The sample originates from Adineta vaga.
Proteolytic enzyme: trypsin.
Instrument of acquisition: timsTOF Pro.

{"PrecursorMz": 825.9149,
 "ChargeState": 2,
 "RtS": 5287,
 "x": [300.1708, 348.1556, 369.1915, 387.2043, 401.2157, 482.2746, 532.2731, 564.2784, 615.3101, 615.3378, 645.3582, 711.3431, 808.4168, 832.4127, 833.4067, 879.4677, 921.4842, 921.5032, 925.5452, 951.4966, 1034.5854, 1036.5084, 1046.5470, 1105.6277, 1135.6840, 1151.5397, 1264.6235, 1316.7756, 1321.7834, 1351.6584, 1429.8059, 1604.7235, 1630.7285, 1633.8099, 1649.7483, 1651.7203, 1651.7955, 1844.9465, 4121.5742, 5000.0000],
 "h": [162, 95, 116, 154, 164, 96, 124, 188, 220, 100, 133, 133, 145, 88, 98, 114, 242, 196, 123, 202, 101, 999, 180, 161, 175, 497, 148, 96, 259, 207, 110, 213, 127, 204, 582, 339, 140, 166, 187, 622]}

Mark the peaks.
1036.5084 -> y8+, 1151.5397 -> y9+, 615.3101 -> b5+, 1351.6584 -> y11+, 564.2784 -> y4+, 401.2157 -> y3+, 300.1708 -> b2+, 387.2043 -> b3+, 1264.6235 -> y10+, 711.3431 -> y5+, 369.1915 -> b3-H2O+, 482.2746 -> b4-H2O+

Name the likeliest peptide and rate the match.
#1 LWSIDPDLFYPER (99%)

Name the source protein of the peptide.
Cytochrome P450 (XAT740_LOCUS48061, A0A816B0Z0, Adineta ricciae), residues 414 to 426 (other genes whose proteins hold it: 1).

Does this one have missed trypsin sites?
No site was missed.

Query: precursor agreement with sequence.
Expected m/z 825.9118; deviation +3.8 ppm.

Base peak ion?
The peak at m/z 1036.5084 is the ion y8+, which here means the last 8 residues (PDLFYPER), charge 1+.